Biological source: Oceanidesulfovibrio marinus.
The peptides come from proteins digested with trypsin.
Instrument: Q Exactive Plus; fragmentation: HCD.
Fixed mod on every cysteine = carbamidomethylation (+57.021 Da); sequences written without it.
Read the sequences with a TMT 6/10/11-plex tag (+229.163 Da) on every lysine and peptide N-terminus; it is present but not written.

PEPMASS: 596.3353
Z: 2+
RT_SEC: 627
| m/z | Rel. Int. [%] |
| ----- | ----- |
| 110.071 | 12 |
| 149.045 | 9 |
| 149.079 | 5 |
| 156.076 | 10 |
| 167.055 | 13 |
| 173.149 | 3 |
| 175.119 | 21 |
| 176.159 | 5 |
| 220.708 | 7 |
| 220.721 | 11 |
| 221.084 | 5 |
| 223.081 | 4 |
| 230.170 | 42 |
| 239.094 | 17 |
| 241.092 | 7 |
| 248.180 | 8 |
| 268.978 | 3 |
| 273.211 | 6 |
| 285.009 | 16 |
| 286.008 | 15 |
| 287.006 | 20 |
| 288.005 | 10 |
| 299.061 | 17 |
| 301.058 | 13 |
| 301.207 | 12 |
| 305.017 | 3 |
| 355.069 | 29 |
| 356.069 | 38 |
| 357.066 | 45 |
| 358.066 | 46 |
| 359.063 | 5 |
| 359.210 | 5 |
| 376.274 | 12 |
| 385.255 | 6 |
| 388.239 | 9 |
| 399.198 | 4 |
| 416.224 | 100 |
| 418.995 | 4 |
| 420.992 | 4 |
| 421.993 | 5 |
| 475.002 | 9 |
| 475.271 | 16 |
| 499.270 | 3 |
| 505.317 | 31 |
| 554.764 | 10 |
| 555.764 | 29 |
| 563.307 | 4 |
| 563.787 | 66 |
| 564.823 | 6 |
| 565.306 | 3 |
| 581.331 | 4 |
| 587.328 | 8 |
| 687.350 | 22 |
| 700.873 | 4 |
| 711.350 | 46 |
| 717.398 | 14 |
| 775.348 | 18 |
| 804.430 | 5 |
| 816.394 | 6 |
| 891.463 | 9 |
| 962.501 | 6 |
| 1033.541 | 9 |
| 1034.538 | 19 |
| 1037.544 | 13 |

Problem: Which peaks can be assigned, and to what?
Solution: [(376.274, "y1"), (505.317, "y2"), (717.398, "y4"), (804.430, "y5"), (891.463, "y6"), (301.207, "b1"), (388.239, "b2"), (475.271, "b3"), (687.350, "b5"), (816.394, "b6"), (273.211, "a1"), (587.328, "p-18(2+)"), (230.170, "whole tag")]

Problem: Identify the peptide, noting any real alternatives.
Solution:
* ASSPDEK (fairly high)

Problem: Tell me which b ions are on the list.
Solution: b1, b2, b3, b5 and b6.

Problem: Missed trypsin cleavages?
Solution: None.

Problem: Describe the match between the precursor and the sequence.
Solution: Theoretical m/z = 596.3347, thus error = +1.0 ppm.

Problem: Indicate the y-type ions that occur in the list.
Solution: y1, y2, y4, y5 and y6.